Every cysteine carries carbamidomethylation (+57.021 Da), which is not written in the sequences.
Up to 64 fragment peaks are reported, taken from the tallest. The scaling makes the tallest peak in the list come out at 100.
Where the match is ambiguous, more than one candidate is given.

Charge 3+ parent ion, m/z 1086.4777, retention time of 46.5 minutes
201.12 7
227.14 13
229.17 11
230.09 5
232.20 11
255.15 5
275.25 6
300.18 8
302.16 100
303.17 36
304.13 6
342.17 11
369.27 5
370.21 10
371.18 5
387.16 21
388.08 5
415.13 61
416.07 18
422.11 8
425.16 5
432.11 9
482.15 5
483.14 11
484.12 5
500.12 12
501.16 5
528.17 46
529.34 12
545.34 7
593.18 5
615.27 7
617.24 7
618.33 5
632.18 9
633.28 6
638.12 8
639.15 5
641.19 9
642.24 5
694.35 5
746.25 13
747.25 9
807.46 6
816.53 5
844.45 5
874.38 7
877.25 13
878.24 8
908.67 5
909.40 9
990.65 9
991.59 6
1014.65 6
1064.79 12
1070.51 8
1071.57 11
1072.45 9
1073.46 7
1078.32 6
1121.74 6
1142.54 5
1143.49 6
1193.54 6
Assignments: 232.20 -> y2, 432.11 -> y4, 545.34 -> y5, 632.18 -> y6, 746.25 -> y7, 877.25 -> y8, 1071.57 -> y10, 1142.54 -> y11, 694.35 -> y14^2, 990.65 -> y19^2, 302.16 -> b3, 415.13 -> b4, 528.17 -> b5, 641.19 -> b6, 387.16 -> a4, 416.07 -> b4 13C, 529.34 -> b5 13C, 878.24 -> y8 13C, 1072.45 -> y10 13C
Peptide matches:
- DADLLISECNFYADQDGTSAGHMNSLEAGR [firm, 99%]
Modifications: only the fixed ones | Mass error: +2.3 ppm | Matched intensity: 52% | Backbone bonds with an ion: 14 of 29 | Source protein: Probable metallo-hydrolase YhfI (yhfI, O07607) | Species: Bacillus subtilis | Precursor neutral mass: 3256.411 Da

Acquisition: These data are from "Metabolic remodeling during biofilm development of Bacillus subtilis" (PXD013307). The sample was taken from Bacillus subtilis subsp. subtilis NCIB 3610 = ATCC 6051 = DSM 10. Sample details: strain: NCIB 3610; material: pellicle biofilm cells; time: 32 h. The protein sample was treated with trypsin for digestion. For these spectra the fragmentation method was HCD. Expect fragment mass errors of up to 0.5 m/z.